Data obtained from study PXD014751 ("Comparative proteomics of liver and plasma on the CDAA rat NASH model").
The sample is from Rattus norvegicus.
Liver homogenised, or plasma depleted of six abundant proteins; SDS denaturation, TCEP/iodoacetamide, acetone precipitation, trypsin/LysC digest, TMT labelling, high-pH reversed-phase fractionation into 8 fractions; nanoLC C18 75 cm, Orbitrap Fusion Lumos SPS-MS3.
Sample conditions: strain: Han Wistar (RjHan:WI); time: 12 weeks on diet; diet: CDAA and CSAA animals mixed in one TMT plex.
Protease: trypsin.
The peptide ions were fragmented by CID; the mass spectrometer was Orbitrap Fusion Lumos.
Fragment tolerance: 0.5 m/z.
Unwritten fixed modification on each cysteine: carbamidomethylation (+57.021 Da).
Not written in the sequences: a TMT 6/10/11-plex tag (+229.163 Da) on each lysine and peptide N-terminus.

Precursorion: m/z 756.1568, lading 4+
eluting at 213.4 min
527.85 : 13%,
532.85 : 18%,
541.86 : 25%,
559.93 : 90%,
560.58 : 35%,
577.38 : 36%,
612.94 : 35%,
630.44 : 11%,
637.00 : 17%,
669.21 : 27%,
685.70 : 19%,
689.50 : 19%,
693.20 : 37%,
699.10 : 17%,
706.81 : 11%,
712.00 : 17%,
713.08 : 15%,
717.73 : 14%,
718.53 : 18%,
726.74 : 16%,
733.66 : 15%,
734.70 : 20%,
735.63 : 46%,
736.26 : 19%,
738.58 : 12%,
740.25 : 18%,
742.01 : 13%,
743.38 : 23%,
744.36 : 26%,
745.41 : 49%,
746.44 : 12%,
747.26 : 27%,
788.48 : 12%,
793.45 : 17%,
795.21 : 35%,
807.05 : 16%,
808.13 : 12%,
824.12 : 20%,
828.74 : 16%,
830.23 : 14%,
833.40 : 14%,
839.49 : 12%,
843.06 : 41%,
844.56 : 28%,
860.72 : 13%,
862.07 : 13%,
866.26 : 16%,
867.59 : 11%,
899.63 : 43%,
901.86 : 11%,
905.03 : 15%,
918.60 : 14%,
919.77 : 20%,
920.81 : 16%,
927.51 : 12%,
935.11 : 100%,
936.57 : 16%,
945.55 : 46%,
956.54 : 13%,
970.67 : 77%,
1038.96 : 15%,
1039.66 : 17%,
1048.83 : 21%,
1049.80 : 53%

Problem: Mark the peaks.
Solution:
793.45: y(11) 2+
843.06: y(12) 2+
899.63: y(13) 2+
935.11: y(14) 2+
970.67: y(15) 2+
1038.96: y(16) 2+
693.20: y(16) 3+
630.44: b(4)
745.41: b(5)
844.56: b(6)
945.55: b(7)
577.38: b(9) 2+
612.94: b(10) 2+
927.51: b(7)-H2O
746.44: b(5) 13C

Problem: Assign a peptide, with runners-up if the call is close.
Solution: LSSLDVTHAALVDKFWQFGGSER
Posterior probability: 99%
Not ruled out: none

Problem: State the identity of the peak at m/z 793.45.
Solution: Ion: y(11) 2+. m/z: 793.45. Corresponds to the last 11 residues (DKFWQFGGSER), charge 2+.